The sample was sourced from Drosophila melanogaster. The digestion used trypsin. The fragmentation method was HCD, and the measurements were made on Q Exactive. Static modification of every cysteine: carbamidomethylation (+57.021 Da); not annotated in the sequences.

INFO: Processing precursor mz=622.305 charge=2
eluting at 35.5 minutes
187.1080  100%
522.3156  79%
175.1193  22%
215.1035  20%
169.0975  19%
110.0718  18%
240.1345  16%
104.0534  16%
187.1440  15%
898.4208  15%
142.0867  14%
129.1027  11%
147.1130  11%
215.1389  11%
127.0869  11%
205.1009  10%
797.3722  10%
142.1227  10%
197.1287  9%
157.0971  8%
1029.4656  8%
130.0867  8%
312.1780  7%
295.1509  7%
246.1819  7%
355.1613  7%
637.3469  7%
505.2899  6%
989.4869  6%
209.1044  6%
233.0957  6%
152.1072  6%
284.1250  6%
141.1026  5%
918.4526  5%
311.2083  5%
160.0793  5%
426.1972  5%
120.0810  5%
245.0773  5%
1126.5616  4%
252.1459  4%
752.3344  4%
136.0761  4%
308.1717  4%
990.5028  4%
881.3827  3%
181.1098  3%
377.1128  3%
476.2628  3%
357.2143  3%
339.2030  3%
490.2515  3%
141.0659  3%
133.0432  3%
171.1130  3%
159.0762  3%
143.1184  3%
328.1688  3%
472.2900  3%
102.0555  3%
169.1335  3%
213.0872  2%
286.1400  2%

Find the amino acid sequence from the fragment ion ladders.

The uncharged mass of the precursor at m/z 622.305 (2+) is 1242.595 Da.

The y series goes from the C-terminus, and its starting value is water plus a proton (19.018):
y1 175.1193: +156.1015 = R
y2 312.1780: +137.0587 = H
y4 522.3156: +210.1376 = perhaps L/I + P (order unknown)
y5 637.3469: +115.0313 = D
y6 797.3722: +160.0253 = C(+57.02)
y7 898.4208: +101.0486 = T
y8 1029.4656: +131.0448 = M
The gap from the last y ion to the whole peptide (MH+) is 214.14, which corresponds to perhaps L/I + T (order unknown)

The steps fix [gap 214.14]MTCD[gap 210.1376]HR, where a mass stands for residues that they leave open.

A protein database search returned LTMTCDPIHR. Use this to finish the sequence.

LT accounts for the 214.14 gap (calc. 214.132).
PI accounts for the 210.1376 gap (calc. 210.137).
The whole peptide comes to 1242.585 Da, against 1242.595 measured.

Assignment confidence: 90%
Fragment ions: 104.05 (imm(M)); 110.07 (imm(H)); 133.04 (imm(C(cam))); 175.12 (y1); 187.14 (a2); 197.13 (b2-H2O); 215.14 (b2); 295.15 (y2-NH3); 312.18 (y2); 328.17 (b3-H2O); 377.11 (int(TCD)); 505.29 (y4-NH3); 522.32 (y4); 637.35 (y5); 797.37 (y6); 898.42 (y7); 1029.47 (y8)